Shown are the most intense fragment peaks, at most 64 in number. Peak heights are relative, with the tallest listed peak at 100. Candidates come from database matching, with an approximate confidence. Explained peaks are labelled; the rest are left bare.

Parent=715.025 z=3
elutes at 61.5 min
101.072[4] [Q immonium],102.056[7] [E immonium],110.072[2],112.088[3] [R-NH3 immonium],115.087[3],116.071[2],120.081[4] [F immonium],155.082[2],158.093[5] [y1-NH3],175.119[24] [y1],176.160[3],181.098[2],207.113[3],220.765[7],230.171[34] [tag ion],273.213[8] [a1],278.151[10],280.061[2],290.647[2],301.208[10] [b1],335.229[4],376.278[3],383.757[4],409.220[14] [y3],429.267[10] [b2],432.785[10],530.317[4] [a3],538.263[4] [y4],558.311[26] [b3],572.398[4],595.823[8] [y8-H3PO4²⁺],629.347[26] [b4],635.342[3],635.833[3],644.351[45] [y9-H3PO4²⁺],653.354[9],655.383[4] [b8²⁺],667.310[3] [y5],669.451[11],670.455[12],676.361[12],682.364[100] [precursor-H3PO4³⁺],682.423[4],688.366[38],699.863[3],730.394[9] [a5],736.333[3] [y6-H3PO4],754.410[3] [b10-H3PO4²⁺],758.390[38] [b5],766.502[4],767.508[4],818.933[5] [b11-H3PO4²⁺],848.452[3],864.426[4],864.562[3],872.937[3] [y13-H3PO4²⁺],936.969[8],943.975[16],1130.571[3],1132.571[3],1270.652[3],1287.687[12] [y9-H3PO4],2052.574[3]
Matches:
1. (tmt)-AQEAEPPK(tmt)S(ph)EESFR (confidence 99%)
PTMs: a TMT 6/10/11-plex tag on the N-terminus, a TMT 6/10/11-plex tag on K8 and phosphorylation on S9
Molecular formula: C84[13C]8H146N21[15N]2O33P
Monoisotopic mass: 2142.0400 Da
Share of listed intensity explained: 66%
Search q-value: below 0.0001
Protein: Protein unc-13 homolog A (Unc13a, Q4KUS2)
Protein positions: 426-439
Neutral mass: 2142.053 Da

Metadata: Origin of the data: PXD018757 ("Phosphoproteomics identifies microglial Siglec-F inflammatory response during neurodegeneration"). Origin (species): Mus musculus. Experimental condition: method: TMT labelled, phosphopeptide enrichment, LC-MS/MS. The sample was digested using trypsin. Which fragmentation method? HCD.